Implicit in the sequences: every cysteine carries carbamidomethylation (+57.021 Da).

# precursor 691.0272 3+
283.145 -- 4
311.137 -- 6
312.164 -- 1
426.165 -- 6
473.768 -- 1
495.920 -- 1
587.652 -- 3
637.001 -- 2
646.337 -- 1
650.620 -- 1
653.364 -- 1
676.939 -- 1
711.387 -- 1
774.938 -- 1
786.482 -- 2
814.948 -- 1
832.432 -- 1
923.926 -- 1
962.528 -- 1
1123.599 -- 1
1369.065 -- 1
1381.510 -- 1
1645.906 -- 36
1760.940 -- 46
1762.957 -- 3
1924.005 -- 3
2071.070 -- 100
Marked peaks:
ion	m/z
a2	283.145
b2	311.137
b3	426.165
y14(3+)	587.652
y12(2+)	774.938
y7	786.482
y13-17(2+)	814.948
y13	1645.906
y14	1760.940
y15	1924.005
parent	2071.070
Best hit: FYDPTFK[+86.0368]YHLTVAQVR
Match confidence: 0.35
Alternative assignments: none found
Neutral mass: 2070.060 Da

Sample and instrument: The sample comes from Mus musculus. Conditions of this sample: material: kidney. For digestion, trypsin was used. Tandem mass spectra were obtained on timsTOF Pro. Fragments with a clear isotope pattern were recalculated as singly charged ions.